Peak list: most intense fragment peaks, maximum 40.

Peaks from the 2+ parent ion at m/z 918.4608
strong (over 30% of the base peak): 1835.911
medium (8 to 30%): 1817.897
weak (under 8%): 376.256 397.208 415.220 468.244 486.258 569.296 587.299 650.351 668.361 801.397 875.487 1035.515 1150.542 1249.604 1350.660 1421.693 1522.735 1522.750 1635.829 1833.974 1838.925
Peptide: Q(deam)AITATVDC(cam)PSSDITKK
Certainty: confident, 98%
Close rivals: none
Mods: deamidation on Q1 and carbamidomethylation on C9 | Chemical formula: C76H130N20O30S | Calculated mass: 1834.8982 Da | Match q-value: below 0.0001
Fragment assignments: 1835.911 is p; 1150.542 is y10; 875.487 is y8; 1350.660 is y12; 1635.829 is y15; 1035.515 is y9; 1421.693 is y13; 1249.604 is y11; 668.361 is b7-H2O; 468.244 is b5-H2O; 415.220 is b4; 486.258 is b5; 569.296 is b6-H2O; 397.208 is b4-H2O; 587.299 is b6; 801.397 is b8; 376.256 is y3; 1522.735 is y14

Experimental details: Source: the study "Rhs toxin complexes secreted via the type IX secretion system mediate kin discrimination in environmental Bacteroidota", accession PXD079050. Organism: Chryseobacterium nematophagum. Sample conditions: material: culture supernatant (secreted proteins); genotype: wild type; time: overnight culture; extract: TCA precipitation. Proteins were digested with trypsin. Source instrument: timsTOF HT.